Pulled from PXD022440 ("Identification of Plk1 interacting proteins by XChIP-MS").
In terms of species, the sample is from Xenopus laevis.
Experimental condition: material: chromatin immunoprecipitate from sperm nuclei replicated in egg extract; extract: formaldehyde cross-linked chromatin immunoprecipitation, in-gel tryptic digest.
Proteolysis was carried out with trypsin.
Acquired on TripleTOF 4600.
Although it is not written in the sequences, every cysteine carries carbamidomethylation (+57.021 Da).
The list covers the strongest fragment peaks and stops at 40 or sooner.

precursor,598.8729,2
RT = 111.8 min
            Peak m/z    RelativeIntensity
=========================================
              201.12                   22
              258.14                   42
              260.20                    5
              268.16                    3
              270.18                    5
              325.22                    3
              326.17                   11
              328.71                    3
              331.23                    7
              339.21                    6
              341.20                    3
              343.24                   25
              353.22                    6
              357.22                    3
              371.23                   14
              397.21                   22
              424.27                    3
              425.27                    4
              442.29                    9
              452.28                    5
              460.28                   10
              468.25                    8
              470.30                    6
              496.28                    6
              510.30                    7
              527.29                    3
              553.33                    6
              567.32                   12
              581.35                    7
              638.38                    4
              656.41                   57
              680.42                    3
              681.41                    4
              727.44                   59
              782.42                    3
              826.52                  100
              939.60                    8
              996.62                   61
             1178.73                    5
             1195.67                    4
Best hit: SLGIVAPVEALK 0.99
Chemical formula: C55H97N13O16; Monoisotopic mass: 1195.7176 Da; Backbone bonds with an ion: 9 of 11; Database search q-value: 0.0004; Precursor neutral mass: 1195.731 Da; Residues whose order the peaks leave open: S1-L2, L11-K12
Peak annotations: y8 at 826.52; y10 at 996.62; y7 at 727.44; y6 at 656.41; b3 at 258.14; a4 at 343.24; internal APVE at 397.21; b2 at 201.12; b4 at 371.23; internal PVE at 326.17; y4 at 460.28; y9 at 939.60; y3 at 331.23; internal PVEAL at 510.30; b5 at 470.30; b4-H2O at 353.22; y2 at 260.20; b5-H2O at 452.28; b7 at 638.38; y6++ at 328.71